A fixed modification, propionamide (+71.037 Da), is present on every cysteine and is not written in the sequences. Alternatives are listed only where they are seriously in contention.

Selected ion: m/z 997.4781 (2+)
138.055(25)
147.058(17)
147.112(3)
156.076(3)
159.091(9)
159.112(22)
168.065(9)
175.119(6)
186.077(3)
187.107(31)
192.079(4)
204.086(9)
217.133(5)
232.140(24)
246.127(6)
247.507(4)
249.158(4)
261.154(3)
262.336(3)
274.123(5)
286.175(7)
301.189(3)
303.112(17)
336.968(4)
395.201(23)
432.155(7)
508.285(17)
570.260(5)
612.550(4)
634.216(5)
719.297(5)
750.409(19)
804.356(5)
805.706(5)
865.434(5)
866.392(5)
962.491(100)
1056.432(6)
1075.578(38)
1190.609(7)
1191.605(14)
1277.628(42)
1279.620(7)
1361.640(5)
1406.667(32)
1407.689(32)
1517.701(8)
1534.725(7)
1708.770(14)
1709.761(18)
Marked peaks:
a_2: 159.112
y_1: 175.119
b_2: 187.107
y_2: 232.140
int VC-CO: 246.127
int VC: 274.123
b_3: 286.175
int CQ: 303.112
y_3: 395.201
int CQE: 432.155
y_4: 508.285
b_5-H2O: 570.260
y_6: 750.409
b_7: 804.356
y_7: 865.434
y_8: 962.491
y_9: 1075.578
y_10: 1190.609
y_11: 1277.628
y_12: 1406.667
y_13-NH3: 1517.701
y_13: 1534.725
y_14: 1708.770
y_14 M+1: 1709.761
Matches:
1) SVVCQESDLPDELLYGR - secure, 99%
Modified residues: only the fixed ones; Precursor error: -2.3 ppm; Bond coverage: 14 of 16; Source protein: LanC-like protein 2 (LANCL2, Q9NS86); Location: 184-200; Residues the ladder does not order: S1-V2, E12-L13

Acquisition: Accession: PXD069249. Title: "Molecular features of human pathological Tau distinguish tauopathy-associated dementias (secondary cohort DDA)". Derived from Homo sapiens. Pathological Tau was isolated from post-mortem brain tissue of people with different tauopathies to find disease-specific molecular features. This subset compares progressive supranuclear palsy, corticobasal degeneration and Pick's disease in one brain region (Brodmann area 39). Sample conditions: material: brain tissue, Brodmann area 39; extract: sarkosyl-insoluble fraction; clinical group: Pick's disease. Digestion protease: trypsin. For these measurements the instrument was Q Exactive HF and fragmentation was done by HCD.